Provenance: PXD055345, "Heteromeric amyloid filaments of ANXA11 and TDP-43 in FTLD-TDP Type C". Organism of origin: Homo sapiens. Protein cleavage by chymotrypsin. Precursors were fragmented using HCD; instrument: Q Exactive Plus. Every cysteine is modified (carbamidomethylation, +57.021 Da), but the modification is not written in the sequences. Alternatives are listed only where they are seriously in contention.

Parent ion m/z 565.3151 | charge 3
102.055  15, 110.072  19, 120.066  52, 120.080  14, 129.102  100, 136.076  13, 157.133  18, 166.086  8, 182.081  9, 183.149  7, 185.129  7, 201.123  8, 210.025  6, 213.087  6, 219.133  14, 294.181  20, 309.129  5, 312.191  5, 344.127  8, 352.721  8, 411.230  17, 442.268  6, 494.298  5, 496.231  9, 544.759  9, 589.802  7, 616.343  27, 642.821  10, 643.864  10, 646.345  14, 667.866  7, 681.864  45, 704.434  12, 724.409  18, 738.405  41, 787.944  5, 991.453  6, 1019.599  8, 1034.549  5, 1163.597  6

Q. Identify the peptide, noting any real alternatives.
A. AIKEAKLQHPDMLVT
How sure: confident

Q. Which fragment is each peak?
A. 120.066 -> y1 | 681.864 -> b12(2+) | 738.405 -> b13(2+) | 616.343 -> b11(2+) | 110.072 -> imm H | 157.133 -> a2 | 102.055 -> y1-H2O | 219.133 -> y2 | 201.123 -> y2-H2O | 1019.599 -> b9 | 344.127 -> internal PDM | 185.129 -> b2 | 213.087 -> internal PD | 442.268 -> b4 | 787.944 -> b14(2+)

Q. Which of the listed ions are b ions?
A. b2, b4, b9, b11, b12, b13 and b14.

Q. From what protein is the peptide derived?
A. Band 4.1-like protein 1 (EPB41L1, Q9H4G0), residues 845 to 859.